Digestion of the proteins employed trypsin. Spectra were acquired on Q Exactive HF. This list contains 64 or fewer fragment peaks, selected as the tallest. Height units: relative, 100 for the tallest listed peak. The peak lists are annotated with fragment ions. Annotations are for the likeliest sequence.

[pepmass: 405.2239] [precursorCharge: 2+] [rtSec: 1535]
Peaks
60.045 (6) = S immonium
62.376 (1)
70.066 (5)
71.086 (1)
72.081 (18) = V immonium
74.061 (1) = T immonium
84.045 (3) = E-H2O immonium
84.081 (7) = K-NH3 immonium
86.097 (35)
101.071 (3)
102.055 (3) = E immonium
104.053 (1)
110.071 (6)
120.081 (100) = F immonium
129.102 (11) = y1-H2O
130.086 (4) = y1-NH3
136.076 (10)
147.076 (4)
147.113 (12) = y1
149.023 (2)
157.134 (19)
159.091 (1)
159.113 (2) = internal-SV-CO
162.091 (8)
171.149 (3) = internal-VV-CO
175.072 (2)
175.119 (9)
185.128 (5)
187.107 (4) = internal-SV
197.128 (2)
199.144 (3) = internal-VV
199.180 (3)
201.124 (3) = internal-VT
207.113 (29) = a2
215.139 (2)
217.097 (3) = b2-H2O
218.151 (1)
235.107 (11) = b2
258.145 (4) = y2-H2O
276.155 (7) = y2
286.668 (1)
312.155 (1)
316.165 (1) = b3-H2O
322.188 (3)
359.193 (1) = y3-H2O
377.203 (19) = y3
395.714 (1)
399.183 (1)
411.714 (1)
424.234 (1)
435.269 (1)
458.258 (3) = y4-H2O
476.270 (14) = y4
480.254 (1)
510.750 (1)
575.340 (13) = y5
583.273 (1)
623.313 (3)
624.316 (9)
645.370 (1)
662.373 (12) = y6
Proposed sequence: FSVVTEK 99%
Calculated mass: 808.4331 Da | Mass error: +0.2 ppm | Share of listed intensity explained: 67% | Backbone bonds with an ion: 6 of 6 | Order not shown by the fragments: none